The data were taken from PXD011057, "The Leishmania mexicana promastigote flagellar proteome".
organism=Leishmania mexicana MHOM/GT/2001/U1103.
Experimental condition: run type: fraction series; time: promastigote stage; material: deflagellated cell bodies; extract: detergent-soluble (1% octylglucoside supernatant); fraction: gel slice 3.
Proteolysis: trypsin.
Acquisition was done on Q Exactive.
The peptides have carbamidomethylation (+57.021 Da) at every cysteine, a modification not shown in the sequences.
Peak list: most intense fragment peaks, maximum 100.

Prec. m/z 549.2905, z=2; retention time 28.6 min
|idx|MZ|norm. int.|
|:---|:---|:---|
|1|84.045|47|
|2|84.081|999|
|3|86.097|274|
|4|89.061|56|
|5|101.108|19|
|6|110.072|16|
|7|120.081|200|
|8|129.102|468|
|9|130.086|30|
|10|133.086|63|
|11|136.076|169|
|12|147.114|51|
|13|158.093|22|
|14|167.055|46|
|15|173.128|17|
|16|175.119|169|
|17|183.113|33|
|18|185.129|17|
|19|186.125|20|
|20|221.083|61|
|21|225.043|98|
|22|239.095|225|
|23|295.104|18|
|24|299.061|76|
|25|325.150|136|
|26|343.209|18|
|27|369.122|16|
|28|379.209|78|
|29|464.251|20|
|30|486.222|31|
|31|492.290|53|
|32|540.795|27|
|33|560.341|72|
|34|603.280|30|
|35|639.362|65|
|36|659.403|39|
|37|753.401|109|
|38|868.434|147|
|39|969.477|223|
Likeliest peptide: KTDNFIGFR
Est. probability: 99%
Mods: none | Theoretical neutral mass: 1096.5665 Da | Intensity explained: 55% | Bonds covered: 7 of 8 | Stretches of unproven order: G7-F8
Fragment ions: 84.08 (imm(K-NH3)) | 86.10 (imm(L/I)) | 969.48 (y8) | 120.08 (imm(F)) | 175.12 (y1) | 868.43 (y7) | 753.40 (y6) | 379.21 (y3) | 639.36 (y5) | 492.29 (y4) | 158.09 (y1-NH3) | 101.11 (a1)